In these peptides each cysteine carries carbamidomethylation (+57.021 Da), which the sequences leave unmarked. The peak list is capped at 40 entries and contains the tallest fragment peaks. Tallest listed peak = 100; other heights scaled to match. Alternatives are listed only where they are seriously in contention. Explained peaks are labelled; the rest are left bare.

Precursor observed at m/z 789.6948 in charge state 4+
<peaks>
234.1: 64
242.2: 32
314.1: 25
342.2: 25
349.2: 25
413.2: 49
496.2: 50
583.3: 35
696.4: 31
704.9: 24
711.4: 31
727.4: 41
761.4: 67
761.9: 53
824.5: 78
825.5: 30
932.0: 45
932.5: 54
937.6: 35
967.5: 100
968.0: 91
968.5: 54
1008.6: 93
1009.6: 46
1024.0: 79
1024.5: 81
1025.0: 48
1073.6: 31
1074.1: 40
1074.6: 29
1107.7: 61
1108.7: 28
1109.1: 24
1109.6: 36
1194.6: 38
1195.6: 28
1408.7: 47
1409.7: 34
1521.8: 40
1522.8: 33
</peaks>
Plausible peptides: no peptide assigned
Precursor neutral mass: 3154.750 Da

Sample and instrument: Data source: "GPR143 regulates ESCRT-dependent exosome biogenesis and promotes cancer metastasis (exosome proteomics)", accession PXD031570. The specimen is from Homo sapiens. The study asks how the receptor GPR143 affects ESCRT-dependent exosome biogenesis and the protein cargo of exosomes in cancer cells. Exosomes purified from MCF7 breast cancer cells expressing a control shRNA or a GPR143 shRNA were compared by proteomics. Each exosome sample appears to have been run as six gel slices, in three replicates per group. Experimental condition: strain: MCF7; material: exosomes. The experiment used Q Exactive as its mass spectrometer. Fragment masses are of low resolution, good to about 0.5 m/z.